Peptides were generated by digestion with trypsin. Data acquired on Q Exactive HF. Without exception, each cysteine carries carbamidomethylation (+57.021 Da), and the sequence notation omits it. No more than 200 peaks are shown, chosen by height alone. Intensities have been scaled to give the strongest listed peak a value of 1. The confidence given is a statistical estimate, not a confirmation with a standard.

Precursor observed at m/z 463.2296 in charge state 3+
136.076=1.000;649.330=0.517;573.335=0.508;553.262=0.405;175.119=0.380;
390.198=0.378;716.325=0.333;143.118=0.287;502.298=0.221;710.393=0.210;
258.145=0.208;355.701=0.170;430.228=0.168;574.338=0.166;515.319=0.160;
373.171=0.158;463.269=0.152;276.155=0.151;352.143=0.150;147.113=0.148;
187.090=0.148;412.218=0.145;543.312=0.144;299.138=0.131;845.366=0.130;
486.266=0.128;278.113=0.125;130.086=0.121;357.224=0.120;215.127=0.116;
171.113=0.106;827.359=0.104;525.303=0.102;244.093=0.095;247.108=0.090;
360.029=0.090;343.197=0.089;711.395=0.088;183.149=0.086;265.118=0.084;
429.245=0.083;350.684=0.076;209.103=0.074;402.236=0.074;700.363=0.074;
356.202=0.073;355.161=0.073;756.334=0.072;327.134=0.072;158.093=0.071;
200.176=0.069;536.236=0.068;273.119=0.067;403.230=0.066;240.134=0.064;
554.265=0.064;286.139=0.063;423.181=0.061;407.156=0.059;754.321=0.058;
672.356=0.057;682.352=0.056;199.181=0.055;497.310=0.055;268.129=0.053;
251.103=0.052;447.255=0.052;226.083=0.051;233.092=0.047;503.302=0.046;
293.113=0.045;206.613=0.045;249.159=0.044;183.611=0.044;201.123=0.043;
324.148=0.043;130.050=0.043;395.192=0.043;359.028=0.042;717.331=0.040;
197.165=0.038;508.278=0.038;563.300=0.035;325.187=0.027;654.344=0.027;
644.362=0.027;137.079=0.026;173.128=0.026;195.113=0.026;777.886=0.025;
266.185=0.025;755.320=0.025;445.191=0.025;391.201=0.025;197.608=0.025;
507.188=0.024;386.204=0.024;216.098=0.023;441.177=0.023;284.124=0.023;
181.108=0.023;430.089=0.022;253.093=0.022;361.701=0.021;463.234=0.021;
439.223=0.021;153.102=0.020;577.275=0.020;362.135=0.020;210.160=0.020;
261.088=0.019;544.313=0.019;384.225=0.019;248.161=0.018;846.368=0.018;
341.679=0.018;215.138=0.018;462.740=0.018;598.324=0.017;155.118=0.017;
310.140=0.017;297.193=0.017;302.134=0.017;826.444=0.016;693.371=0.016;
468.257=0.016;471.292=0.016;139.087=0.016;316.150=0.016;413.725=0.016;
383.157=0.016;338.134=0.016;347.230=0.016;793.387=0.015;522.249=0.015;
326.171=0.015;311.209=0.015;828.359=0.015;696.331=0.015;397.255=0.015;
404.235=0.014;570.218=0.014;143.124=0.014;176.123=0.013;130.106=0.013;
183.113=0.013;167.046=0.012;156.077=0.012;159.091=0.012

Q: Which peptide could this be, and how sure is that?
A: KVDSIEYYNEK [near certain]

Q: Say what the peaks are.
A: 147.11 (y1); 276.16 (y2); 390.20 (y3); 553.26 (y4); 716.33 (y5); 845.37 (y6); 343.20 (b3); 430.23 (b4); 543.31 (b5); 672.36 (b6); 130.09 (y1-NH3); 258.15 (y2-H2O); 373.17 (y3-NH3); 187.09 (y3-NH3++); 536.24 (y4-NH3); 268.13 (y4-H2O++); 827.36 (y6-H2O); 210.16 (b2-H2O); 325.19 (b3-H2O); 326.17 (b3-NH3); 412.22 (b4-H2O); 206.61 (b4-H2O++); 525.30 (b5-H2O); 654.34 (b6-H2O); 200.18 (a2); 402.24 (a4); 515.32 (a5); 644.36 (a6); 173.13 (int SI-CO); 183.11 (int SI-H2O); 201.12 (int SI); 216.10 (int NE-CO); 226.08 (int NE-H2O); 244.09 (int NE); 265.12 (int EY-CO); 278.11 (int YN); 284.12 (int VDS-H2O); 293.11 (int EY); 299.14 (int YY-CO); 302.13 (int VDS); 316.15 (int DSI); 327.13 (int YY); 407.16 (int YNE); 441.18 (int YYN); 445.19 (int DSIE); 570.22 (int EYYN); 136.08 (imm(Y)); 137.08 (imm(Y) isotope); 391.20 (y3 isotope); 544.31 (b5 isotope); 554.27 (y4 isotope); 717.33 (y5 isotope); 828.36 (y6-H2O isotope); 846.37 (y6 isotope)

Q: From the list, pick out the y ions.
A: y1, y2, y3, y4, y5 and y6.

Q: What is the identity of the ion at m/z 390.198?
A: You are looking at y3 at m/z 390.198, which corresponds to the last 3 residues (NEK), charge 1+.